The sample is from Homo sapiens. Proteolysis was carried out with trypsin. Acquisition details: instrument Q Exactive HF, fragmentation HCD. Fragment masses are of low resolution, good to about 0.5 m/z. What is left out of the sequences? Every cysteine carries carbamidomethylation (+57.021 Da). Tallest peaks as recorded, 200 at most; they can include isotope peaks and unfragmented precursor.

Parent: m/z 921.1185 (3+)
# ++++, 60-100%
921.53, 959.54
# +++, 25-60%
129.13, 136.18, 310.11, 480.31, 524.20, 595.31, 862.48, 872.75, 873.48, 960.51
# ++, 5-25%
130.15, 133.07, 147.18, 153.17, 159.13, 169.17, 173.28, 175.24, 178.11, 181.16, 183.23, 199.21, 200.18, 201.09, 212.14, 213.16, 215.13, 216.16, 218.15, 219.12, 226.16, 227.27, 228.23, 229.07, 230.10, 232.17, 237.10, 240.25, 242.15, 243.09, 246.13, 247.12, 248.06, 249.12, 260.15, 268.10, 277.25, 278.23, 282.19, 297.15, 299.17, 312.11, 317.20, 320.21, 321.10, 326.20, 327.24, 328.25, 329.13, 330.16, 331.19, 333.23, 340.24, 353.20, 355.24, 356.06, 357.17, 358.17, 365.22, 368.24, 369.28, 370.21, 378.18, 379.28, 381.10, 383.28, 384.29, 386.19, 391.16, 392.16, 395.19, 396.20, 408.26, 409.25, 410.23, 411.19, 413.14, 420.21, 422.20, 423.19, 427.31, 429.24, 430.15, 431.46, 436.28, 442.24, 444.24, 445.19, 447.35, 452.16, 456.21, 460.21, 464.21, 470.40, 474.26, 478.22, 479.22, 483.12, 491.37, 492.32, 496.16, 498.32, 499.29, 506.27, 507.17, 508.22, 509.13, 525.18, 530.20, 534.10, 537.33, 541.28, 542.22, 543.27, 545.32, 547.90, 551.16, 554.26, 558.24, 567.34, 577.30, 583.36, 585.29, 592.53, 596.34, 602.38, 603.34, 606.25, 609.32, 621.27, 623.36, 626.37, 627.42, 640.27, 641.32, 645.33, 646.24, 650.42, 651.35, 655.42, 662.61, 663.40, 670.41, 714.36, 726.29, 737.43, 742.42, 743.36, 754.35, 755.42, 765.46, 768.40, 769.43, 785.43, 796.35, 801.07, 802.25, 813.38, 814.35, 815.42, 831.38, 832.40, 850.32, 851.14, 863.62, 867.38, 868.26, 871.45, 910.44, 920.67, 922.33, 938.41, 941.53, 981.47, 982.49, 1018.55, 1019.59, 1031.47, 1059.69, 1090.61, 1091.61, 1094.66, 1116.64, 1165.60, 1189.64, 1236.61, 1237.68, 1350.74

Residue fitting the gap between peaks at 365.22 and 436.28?
Taking the difference yields 71.06, in agreement with alanine (A), residue mass 71.04.

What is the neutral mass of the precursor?
A neutral mass of 2760.334 Da follows from (m/z − 1.00728) × 3.

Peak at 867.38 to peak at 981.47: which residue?
Here the gap is 114.09, a match for asparagine (N) with its residue mass of 114.04.

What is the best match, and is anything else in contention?
VKPNSNQVNLASCCVMPPDLTAFAK
Probability correct: 0.99
Competing matches: n/a

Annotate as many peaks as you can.
129.13 y1-H2O
147.18 y1
200.18 a2 or y2-H2O
201.09 y2-NH3
218.15 y2
228.23 b2
365.22 y3
436.28 y4
491.37 b9^2+
537.33 y5
547.90 b10^2+
595.31 y11^2+
623.36 b6-NH3
640.27 b6
641.32 b6 isotope
650.42 y6
651.35 y6 isotope
765.46 y7
768.40 b7
769.43 b7 isotope
862.48 y8
863.62 y8 isotope
867.38 b8
868.26 b8 isotope
941.53 y9-H2O or b17-H2O^2+
959.54 y9
960.51 y9 isotope
981.47 b9
982.49 b9 isotope
1090.61 y10
1091.61 y10 isotope
1094.66 b10
1165.60 b11
1189.64 y11

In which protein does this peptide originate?
Glutamate--cysteine ligase regulatory subunit (GCLM, P48507), residues 181 to 205.

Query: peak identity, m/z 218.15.
m/z 218.15 is assigned as y2, that is, the last 2 residues (AK), charge 1+.

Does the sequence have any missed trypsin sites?
Count: 0.

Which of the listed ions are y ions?
y1, y2, y3, y4, y5, y6, y7, y8, y9, y10 and y11.